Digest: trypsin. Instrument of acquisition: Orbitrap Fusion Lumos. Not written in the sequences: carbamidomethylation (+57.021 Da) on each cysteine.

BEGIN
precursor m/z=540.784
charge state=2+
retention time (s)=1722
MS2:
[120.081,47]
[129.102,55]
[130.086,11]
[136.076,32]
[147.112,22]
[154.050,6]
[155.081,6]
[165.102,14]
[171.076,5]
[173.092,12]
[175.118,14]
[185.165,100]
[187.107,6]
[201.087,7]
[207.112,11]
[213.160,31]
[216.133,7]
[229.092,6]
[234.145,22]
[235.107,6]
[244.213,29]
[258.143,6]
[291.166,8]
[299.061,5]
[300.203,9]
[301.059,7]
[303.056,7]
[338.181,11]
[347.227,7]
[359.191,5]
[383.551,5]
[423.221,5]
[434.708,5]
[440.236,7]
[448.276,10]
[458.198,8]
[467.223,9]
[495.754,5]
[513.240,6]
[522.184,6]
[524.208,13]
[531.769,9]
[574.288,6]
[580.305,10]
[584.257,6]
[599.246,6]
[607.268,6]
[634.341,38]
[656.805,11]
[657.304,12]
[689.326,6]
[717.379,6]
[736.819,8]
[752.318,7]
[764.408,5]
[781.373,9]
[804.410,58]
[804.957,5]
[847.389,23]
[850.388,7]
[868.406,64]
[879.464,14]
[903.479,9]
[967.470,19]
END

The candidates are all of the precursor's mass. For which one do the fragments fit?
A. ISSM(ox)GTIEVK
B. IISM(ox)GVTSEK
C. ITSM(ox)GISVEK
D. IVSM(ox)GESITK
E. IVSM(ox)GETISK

E = IVSM(ox)GETISK. Matched b and y ion counts: 2 for A, 2 for B, 2 for C, 8 for D and 10 for E.

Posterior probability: 0.99
Fragment assignments: 147.112 (y1), 234.145 (y2), 347.227 (y3), 448.276 (y4), 634.341 (y6), 781.373 (y7), 868.406 (y8), 434.708 (y8^2), 967.470 (y9), 213.160 (b2), 129.102 (y1-H2O), 130.086 (y1-NH3), 216.133 (y2-H2O), 717.379 (y7-CH4SO), 804.410 (y8-CH4SO), 850.388 (y8-H2O), 903.479 (y9-CH4SO), 185.165 (a2)